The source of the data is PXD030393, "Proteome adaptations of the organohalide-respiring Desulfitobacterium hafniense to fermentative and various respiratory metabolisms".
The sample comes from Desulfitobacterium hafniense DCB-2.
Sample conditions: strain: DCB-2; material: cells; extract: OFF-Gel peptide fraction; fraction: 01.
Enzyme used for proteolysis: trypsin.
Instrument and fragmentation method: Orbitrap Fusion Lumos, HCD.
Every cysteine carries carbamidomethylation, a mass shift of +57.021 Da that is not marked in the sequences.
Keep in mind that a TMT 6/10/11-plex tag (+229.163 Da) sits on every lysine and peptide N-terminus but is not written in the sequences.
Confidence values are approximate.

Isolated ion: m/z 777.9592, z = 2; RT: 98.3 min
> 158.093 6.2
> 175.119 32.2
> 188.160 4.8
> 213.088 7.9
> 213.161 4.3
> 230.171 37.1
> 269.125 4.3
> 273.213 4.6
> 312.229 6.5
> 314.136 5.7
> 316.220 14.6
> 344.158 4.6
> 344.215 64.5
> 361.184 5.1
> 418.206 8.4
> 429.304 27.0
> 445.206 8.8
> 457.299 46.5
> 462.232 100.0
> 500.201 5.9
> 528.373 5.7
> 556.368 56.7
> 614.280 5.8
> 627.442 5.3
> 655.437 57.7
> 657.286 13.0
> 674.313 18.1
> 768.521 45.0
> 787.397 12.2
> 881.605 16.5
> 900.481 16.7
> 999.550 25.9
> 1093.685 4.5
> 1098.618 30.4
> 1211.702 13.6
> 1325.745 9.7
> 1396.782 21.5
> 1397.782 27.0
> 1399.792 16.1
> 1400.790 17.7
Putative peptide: NIVVLLPDTGER, very high
Modifications: only the fixed ones | Calculated mass: 1553.8980 Da | Explained intensity: 85% | Cleavages seen: 9 of 11 | Protein: cysteine synthase (Dhaf_1149, B8G0Z3) | Residues the ladder does not order: P7-D8, G10-E11
Interpreted peaks: y1-NH3 (158.093); y1 (175.119); int(PD) (213.088); int(IV) (213.161); intact tag (230.171); int(IVV) (312.229); int(PDT) (314.136); a1 (316.220); y3-NH3 (344.158); b1 (344.215); y3 (361.184); a2 (429.304); y4-NH3 (445.206); b2 (457.299); y4 (462.232); int(PDTGE) (500.201); a3 (528.373); b3 (556.368); a4 (627.442); b4 (655.437); y6-NH3 (657.286); y6 (674.313); b5 (768.521); y7 (787.397); b6 (881.605); y8 (900.481); y9 (999.550); b8 (1093.685); y10 (1098.618); y11 (1211.702)